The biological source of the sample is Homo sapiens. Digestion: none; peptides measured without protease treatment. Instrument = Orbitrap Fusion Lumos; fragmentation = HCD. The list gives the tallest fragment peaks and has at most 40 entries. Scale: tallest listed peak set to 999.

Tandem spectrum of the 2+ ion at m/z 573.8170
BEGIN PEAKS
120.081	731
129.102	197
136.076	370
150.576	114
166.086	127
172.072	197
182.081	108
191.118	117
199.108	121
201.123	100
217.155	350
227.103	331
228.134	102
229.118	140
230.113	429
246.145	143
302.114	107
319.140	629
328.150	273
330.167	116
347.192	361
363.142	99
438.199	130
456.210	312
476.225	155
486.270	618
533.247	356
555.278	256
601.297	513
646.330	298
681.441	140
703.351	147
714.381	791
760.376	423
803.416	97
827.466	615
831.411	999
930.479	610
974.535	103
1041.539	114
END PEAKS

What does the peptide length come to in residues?
It has 12 residues.

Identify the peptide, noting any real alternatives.
  (pyro)-QHNLGIGGAVVV | 99%

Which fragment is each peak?
217.155: y2
228.134: int(GIG)
363.142: b3
476.225: b4
533.247: b5
646.330: b6
703.351: b7
760.376: b8
803.416: a9
831.411: b9
930.479: b10

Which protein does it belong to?
Sterol carrier protein 2 (SCP2, P22307), residues 389 to 400.

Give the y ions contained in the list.
y2.

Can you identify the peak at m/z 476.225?
Identity of m/z 476.225: b4 - the first 4 residues (QHNL), charge 1+.